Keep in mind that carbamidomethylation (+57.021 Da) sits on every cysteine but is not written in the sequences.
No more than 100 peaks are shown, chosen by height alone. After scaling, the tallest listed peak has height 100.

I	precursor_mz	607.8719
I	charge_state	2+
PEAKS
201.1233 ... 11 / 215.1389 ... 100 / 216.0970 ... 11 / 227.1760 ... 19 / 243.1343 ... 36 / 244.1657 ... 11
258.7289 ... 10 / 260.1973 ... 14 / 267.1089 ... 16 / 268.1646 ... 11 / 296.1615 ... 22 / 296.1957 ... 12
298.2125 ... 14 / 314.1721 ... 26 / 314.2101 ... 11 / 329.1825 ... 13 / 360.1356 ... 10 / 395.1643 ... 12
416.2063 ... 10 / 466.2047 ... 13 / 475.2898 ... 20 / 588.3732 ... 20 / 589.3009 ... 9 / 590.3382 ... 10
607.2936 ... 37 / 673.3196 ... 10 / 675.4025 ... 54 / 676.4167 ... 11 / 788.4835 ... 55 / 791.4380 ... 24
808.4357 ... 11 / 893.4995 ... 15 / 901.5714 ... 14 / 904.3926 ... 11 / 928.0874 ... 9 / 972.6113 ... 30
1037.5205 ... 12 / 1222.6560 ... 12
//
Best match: EIALLSLSQIK, probability 0.99
Molecular formula: C55H99N13O17
Precursor error: +0.9 ppm
Bonds covered: 7 of 10
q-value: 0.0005
Measured neutral mass: 1213.729 Da
Stretches of unproven order: E1-I2, S8-Q9, I10-K11
Peak assignments: 260.1973 [y2]; 475.2898 [y4]; 588.3732 [y5]; 675.4025 [y6]; 788.4835 [y7]; 901.5714 [y8]; 972.6113 [y9]; 243.1343 [b2]; 314.1721 [b3]; 296.1615 [b3-H2O]; 215.1389 [a2]; 201.1233 [int. LS]; 216.0970 [int. SQ]; 227.1760 [int. LL]; 296.1957 [int. LLS-H2O]; 298.2125 [int. IAL]; 314.2101 [int. LLS]; 329.1825 [int. LSQ]

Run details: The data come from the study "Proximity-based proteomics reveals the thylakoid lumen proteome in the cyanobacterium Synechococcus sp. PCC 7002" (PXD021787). The study's record names Synechococcus sp. and Picosynechococcus sp. PCC 7002. Recorded for this sample: strain: PCC 7002; material: cells; medium: A+ medium, 37 °C, continuous light; treatment: biotin-phenol 2.5 mM 30 min then H2O2 10 mM 1 min (APEX2 labelling); extract: streptavidin enrichment of biotinylated proteins, on-bead trypsin digest. The proteins had been digested by trypsin. Acquisition was done on Q Exactive HF-X. Processing: isotope clusters collapsed and converted to charge 1; other peaks left as measured.